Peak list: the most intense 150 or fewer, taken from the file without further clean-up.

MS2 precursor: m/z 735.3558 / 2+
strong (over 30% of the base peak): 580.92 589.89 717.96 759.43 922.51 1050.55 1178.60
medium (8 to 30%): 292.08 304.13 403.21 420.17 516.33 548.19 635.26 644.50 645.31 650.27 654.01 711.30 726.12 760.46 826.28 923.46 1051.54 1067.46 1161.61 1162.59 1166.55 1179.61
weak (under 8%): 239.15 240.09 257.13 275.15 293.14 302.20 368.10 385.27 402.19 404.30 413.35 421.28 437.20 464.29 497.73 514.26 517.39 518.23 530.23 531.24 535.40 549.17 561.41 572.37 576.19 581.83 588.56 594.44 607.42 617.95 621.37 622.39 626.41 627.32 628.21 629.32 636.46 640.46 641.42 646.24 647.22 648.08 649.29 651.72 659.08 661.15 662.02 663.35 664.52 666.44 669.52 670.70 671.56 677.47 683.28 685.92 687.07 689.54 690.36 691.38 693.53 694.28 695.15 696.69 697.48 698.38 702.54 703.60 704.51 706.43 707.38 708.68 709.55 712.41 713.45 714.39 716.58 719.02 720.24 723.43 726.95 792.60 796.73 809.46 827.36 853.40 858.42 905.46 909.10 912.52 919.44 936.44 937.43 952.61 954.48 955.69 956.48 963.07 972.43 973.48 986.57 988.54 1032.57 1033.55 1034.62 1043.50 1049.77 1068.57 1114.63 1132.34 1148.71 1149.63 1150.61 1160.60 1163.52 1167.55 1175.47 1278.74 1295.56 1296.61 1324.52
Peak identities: b2-NH3 (275.15), b2 (292.08), y2 (304.13), y3-H2O (385.27), b3-H2O (402.19), y3 (403.21), y3 isotope (404.30), b3 (420.17), b3 isotope (421.28), y4 (516.33), y4 isotope (517.39), b4-NH3 (531.24), b4 (548.19), b4 isotope (549.17), y9-H2O++ (580.92), y9++ (589.89), y5-NH3 (627.32), y5-NH3 isotope (628.21), y5 (644.50), y5 isotope (645.31), y10++ (654.01), a5 (683.28), b5-NH3 (694.28), b5-NH3 isotope (695.15), b5 (711.30), b5 isotope (712.41), precursor-H2O++ (726.12), y6 (759.43), y6 isotope (760.46), b6 (826.28), b6 isotope (827.36), y7-NH3 (905.46), y7 (922.51), y7 isotope (923.46), b7-H2O (936.44), b7-NH3 (937.43), b7 (954.48), y8-H2O (1032.57), y8-NH3 (1033.55), y8-NH3 isotope (1034.62), y8 (1050.55), y8 isotope (1051.54), b8 (1067.46), b8 isotope (1068.57), y9-H2O (1160.60), y9-NH3 (1161.61), y9-NH3 isotope (1162.59), b9 (1166.55), b9 isotope (1167.55), y9 (1178.60), y9 isotope (1179.61), b10 (1295.56), b10 isotope (1296.61)
Proposed sequence: YQQQYDQIVER, 99%
Modifications: none
Theoretical neutral mass: 1468.6947 Da
Precursor mass error: +1.6 ppm
Matched intensity: 69%
Backbone bonds with an ion: 10 of 10
Protein's organism: Butyrivibrio fibrisolvens
Observed mass: 1468.697 Da

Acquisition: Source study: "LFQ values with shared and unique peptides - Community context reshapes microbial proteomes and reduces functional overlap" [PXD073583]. The sample: medium: YCFA medium. The protease used was trypsin. Fragment ions were generated by CID. MS2 resolution: low (0.5 m/z tolerance).